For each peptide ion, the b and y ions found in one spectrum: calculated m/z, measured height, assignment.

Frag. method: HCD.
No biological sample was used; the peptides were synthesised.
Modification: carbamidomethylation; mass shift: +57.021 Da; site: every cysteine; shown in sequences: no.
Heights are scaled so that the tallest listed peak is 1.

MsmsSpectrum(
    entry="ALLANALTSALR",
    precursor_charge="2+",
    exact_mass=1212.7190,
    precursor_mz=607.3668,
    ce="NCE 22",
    peaks={
    175.119: (0.12, "y1"),
    185.128: (0.77, "b2"),
    288.203: (0.10, "y2"),
    298.213: (0.86, "b3"),
    359.240: (0.16, "y3"),
    369.250: (0.48, "b4"),
    423.246: (0.05, "y8^2"),
    446.272: (0.39, "y4"),
    458.764: (0.05, "y9^2"),
    483.293: (0.23, "b5"),
    515.306: (1.00, "y10^2"),
    547.320: (0.82, "y5"),
    554.330: (0.35, "b6"),
    571.848: (0.10, "y11^2"),
    660.404: (0.94, "y6"),
    667.414: (0.11, "b7"),
    731.441: (0.46, "y7"),
    768.461: (0.06, "b8"),
    845.484: (0.92, "y8"),
    855.493: (0.02, "b9"),
    916.521: (0.85, "y9"),
    926.531: (0.02, "b10"),
    1029.605: (0.39, "y10"),
    1039.615: (0.03, "b11")
}
)

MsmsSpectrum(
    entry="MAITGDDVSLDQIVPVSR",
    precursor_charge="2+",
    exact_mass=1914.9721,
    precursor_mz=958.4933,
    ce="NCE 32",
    peaks={
    175.119: (0.05, "y1"),
    203.085: (0.24, "b2"),
    262.151: (0.06, "y2"),
    316.169: (0.10, "b3"),
    417.217: (0.06, "b4"),
    458.272: (1.00, "y4"),
    557.341: (0.20, "y5"),
    589.265: (0.02, "b6"),
    670.425: (0.09, "y6"),
    704.292: (0.05, "b7"),
    798.483: (0.17, "y7"),
    803.360: (0.04, "b8"),
    913.510: (0.15, "y8"),
    1026.594: (0.10, "y9"),
    1113.626: (0.42, "y10"),
    1118.503: (0.03, "b11"),
    1212.695: (0.09, "y11"),
    1327.722: (0.12, "y12"),
    1442.749: (0.05, "y13"),
    1499.770: (0.20, "y14"),
    1600.818: (0.16, "y15")
}
)

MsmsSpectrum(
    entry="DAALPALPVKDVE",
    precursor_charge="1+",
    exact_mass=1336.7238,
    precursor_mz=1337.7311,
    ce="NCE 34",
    peaks={
    187.071: (0.12, "b2"),
    258.108: (0.70, "b3"),
    371.193: (0.45, "b4"),
    468.245: (0.17, "b5"),
    490.251: (0.41, "y4"),
    589.319: (0.04, "y5"),
    652.366: (0.20, "b7"),
    686.372: (1.00, "y6"),
    749.419: (0.03, "b8"),
    799.456: (0.16, "y7"),
    870.493: (0.01, "y8"),
    967.546: (0.38, "y9"),
    976.583: (0.01, "b10"),
    1080.630: (0.04, "y10"),
    1091.609: (0.12, "b11"),
    1151.667: (0.02, "y11"),
    1190.678: (0.08, "b12"),
    1222.704: (0.02, "y12")
}
)

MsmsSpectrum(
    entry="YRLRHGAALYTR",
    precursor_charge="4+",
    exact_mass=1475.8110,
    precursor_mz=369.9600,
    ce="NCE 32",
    peaks={
    175.119: (0.44, "y1"),
    220.119: (0.06, "y3^2"),
    242.810: (0.04, "b5^3"),
    261.817: (0.05, "b6^3"),
    276.167: (0.88, "y2"),
    285.496: (0.02, "b7^3"),
    295.182: (0.03, "b4^2"),
    320.172: (0.03, "b2"),
    363.712: (0.06, "b5^2"),
    392.222: (0.38, "b6^2"),
    427.741: (0.83, "b7^2"),
    439.230: (1.00, "y3"),
    463.259: (0.83, "b8^2"),
    519.801: (0.10, "b9^2"),
    552.314: (0.09, "y4"),
    589.357: (0.03, "b4"),
    623.351: (0.02, "y5")
}
)

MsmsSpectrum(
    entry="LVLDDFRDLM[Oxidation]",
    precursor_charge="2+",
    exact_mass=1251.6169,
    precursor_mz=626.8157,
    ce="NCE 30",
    peaks={
    166.053: (0.13, "y1"),
    213.160: (0.74, "b2"),
    279.137: (0.03, "y2"),
    326.244: (0.04, "b3"),
    441.271: (0.02, "b4"),
    520.740: (0.07, "y8^2"),
    550.265: (0.05, "y4"),
    570.274: (0.01, "y9^2"),
    697.334: (0.25, "y5"),
    812.361: (0.26, "y6"),
    859.467: (0.01, "b7"),
    927.388: (0.52, "y7"),
    974.494: (0.04, "b8"),
    1040.472: (1.00, "y8"),
    1087.578: (0.03, "b9"),
    1139.540: (0.07, "y9")
}
)